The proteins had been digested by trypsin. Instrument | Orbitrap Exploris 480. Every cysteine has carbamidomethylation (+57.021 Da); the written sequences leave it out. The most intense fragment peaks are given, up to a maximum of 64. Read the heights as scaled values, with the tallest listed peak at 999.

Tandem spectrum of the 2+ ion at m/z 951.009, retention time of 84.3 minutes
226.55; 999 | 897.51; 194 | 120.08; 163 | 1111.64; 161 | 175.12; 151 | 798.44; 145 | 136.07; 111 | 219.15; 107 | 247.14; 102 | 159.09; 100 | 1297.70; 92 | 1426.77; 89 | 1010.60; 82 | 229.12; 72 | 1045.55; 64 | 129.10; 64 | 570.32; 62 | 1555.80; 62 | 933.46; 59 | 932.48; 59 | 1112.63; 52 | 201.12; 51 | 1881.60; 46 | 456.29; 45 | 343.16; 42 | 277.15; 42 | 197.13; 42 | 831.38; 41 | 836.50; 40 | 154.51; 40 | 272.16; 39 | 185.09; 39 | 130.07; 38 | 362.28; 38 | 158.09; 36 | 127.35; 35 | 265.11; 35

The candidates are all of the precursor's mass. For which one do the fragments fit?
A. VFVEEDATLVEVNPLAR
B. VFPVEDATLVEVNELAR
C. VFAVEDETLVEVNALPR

Option A, VFVEEDATLVEVNPLAR. Per candidate, the matched b and y ions number 11 for A, 2 for B and 8 for C.

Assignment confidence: 99%
Fragment assignments: 120.08: imm(F); 158.09: y1-NH3; 175.12: y1; 201.12: VE-CO internal; 219.15: a2; 229.12: VE internal; 247.14: b2; 343.16: EVN internal; 456.29: y4; 570.32: y5; 798.44: y7; 897.51: y8; 1010.60: y9; 1111.64: y10; 1297.70: y12; 1426.77: y13; 1555.80: y14